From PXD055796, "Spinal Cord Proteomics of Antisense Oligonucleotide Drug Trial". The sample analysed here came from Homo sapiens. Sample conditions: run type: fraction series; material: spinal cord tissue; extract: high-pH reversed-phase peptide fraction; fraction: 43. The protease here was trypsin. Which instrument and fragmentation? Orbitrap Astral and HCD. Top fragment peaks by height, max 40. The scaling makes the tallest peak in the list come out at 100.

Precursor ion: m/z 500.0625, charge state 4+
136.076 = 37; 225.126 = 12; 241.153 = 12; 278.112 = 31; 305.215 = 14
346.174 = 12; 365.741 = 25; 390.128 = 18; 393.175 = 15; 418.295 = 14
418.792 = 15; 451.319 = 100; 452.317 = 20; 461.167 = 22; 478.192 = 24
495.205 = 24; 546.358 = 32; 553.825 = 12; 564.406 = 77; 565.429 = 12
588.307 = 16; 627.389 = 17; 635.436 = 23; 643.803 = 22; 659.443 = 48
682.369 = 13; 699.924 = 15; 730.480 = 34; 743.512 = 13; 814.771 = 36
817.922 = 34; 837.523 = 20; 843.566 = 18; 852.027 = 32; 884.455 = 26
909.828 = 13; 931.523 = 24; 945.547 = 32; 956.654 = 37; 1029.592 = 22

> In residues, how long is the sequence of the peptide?
13 residues long.

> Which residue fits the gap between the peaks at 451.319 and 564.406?
The interval measures 113.087 and matches leucine or isoleucine (L/I), residue mass 113.084.

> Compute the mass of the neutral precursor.
1996.221 Da. Working: subtract the proton mass 1.00728 from the m/z, then multiply by 4.

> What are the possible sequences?
[TMTpro]-LGALALIYNEALK[TMTpro]
Confidence: 99%

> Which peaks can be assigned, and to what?
imm(Y) = 136.076, internal YN = 278.112, whole tag = 305.215, b1 = 418.295, y1 = 451.319, internal YNEA = 478.192, b3 = 546.358, y2 = 564.406, y3 = 635.436, b4 = 659.443, b5 = 730.480, b6 = 843.566, b7 = 956.654